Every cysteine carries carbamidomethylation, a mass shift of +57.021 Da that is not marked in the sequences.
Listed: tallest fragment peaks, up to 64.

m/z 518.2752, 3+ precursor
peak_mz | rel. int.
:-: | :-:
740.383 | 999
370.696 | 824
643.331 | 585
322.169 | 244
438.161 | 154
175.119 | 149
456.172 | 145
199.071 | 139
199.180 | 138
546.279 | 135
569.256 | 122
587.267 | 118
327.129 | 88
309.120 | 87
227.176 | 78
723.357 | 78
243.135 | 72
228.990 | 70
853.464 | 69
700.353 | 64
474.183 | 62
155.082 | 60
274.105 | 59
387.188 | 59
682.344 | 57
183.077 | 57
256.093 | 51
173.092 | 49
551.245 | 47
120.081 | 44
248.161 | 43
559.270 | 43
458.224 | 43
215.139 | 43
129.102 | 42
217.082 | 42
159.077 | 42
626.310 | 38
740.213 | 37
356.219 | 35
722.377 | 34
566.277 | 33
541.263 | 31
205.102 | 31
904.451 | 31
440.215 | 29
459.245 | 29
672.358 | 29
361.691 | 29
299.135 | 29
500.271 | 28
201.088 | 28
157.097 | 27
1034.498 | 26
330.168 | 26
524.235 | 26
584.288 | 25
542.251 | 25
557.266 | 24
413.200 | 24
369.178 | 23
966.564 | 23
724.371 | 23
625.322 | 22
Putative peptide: EAGSEILIPPSFHR
Estimated confidence: 99%
Modified residues: none
Molecular formula: C70H109N19O21
Calculated mass: 1551.8045 Da
Intensity explained: 82%
Bond coverage: 9 of 13
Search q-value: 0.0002
Residues the ladder does not order: E1-A2, G3-E5, F12-H13
Fragment ions: immonium F at 120.081 | a2 at 173.092 | y1 at 175.119 | b2-H2O at 183.077 | internal SE-H2O at 199.071 | internal IL-CO at 199.180 | b2 at 201.088 | internal EI-CO at 215.139 | internal SE at 217.082 | internal IL at 227.176 | internal EI at 243.135 | internal GSE-H2O at 256.093 | internal GSE at 274.105 | y5²⁺ at 322.169 | b4-H2O at 327.129 | internal SEI at 330.168 | internal EIL at 356.219 | y6-H2O²⁺ at 361.691 | y6²⁺ at 370.696 | internal GSEI at 387.188 | b5-H2O at 456.172 | y3 at 459.245 | b5 at 474.183 | y4 at 546.279 | a6 at 559.270 | b6-H2O at 569.256 | b6 at 587.267 | y5-H2O at 625.322 | y5-NH3 at 626.310 | y5 at 643.331 | a7 at 672.358 | b7-H2O at 682.344 | b7 at 700.353 | y6-H2O at 722.377 | y6-NH3 at 723.357 | y6 at 740.383 | y7 at 853.464

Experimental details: Protein digestion was performed with trypsin. For these measurements the instrument was Orbitrap Exploris 480 and fragmentation was done by HCD.